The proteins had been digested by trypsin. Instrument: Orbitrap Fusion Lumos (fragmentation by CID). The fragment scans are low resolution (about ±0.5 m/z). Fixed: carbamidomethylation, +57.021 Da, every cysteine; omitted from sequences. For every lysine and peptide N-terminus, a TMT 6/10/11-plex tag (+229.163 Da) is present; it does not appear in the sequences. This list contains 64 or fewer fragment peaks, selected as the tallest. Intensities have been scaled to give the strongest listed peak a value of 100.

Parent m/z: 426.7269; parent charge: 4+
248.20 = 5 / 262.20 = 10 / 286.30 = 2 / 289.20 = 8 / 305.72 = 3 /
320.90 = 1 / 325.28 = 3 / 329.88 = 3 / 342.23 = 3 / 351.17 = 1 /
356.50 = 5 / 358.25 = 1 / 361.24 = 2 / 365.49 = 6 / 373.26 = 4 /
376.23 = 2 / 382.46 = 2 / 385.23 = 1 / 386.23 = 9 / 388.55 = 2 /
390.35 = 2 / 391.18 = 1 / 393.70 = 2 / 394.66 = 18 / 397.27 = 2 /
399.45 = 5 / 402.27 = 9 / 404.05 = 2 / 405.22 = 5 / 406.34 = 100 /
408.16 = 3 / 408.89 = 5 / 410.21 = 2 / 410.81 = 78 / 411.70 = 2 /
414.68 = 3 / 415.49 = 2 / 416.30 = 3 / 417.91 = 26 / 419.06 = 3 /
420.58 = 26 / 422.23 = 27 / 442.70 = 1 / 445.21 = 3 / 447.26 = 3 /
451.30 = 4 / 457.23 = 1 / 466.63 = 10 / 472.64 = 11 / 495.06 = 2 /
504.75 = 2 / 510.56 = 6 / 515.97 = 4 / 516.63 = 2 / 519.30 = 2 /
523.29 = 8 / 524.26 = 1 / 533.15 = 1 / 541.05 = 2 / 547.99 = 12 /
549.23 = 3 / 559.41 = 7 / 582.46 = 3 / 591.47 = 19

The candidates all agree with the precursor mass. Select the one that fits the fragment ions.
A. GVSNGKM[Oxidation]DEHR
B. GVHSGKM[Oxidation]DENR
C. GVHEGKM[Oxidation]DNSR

Option: B; peptide: GVHSGKM[Oxidation]DENR. Matches (b and y ions) = 5 for A, 16 for B and 10 for C.

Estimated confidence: 0.98
Explained peaks: 289.20: y2 | 547.99: y7(2+) | 591.47: y8(2+) | 394.66: y8(3+) | 386.23: b2 | 523.29: b3 | 262.20: b3(2+) | 422.23: parent-H2O(4+) | 524.26: b3 iso1